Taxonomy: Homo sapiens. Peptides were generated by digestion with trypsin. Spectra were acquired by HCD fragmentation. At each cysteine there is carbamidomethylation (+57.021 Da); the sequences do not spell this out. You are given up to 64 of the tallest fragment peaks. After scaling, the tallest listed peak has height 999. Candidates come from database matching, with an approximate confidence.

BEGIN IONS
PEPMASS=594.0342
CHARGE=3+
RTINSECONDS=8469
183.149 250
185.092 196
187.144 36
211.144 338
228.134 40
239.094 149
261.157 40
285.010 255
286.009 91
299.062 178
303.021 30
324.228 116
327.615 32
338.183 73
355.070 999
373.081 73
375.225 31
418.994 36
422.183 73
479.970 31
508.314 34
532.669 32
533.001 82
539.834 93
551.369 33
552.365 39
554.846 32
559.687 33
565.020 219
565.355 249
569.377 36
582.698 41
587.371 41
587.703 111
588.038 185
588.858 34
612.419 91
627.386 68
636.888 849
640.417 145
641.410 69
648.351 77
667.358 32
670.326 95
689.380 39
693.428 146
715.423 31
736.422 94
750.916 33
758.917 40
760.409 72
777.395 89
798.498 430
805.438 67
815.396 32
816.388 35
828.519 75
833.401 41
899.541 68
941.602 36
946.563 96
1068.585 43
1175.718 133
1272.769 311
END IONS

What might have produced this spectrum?
SPPILPPHLLQVILN(+0.98)K
How sure: probable

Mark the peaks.
b2 (185.09); int(PIL) (324.23); y3 (375.23); b5 (508.31); y14^3+ (532.67); y9^2+ (539.83); y15^3+ (565.02); y15^3+ isotope (565.36); y5 (587.37); y11^2+ (636.89); y12^2+ (693.43); y14^2+ (798.50); y7 (828.52); y8 (941.60); y10 (1175.72); y11 (1272.77)